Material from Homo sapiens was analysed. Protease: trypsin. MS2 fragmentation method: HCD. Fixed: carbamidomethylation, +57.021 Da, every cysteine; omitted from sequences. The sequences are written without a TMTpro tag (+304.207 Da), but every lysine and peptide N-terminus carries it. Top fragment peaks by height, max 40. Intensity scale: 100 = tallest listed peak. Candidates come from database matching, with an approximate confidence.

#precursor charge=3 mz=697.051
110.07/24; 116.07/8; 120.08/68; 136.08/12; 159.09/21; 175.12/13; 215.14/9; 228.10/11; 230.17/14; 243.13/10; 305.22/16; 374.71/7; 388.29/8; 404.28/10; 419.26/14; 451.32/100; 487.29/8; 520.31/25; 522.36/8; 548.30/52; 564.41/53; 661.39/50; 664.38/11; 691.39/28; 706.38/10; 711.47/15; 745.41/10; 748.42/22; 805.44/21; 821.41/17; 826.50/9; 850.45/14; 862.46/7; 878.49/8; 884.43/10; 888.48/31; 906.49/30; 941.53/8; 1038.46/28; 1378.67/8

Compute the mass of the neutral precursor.
The expression (m/z − 1.00728) × 3 evaluates to 2088.131 Da.

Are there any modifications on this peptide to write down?
The answer is no.

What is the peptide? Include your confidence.
#1 NEISGTLEDDFLK | 0.99

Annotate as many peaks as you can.
- 120.08: imm(F)
- 215.14: internal TL
- 243.13: internal EI
- 305.22: cleaved tag
- 419.26: b(1)
- 451.32: y(1)
- 520.31: a(2)
- 548.30: b(2)
- 564.41: y(2)
- 661.39: b(3)
- 711.47: y(3)
- 748.42: b(4)
- 805.44: b(5)
- 826.50: y(4)
- 878.49: a(6)
- 888.48: b(6)-H2O
- 906.49: b(6)
- 941.53: y(5)
- 1378.67: b(10)

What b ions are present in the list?
b1, b2, b3, b4, b5, b6 and b10.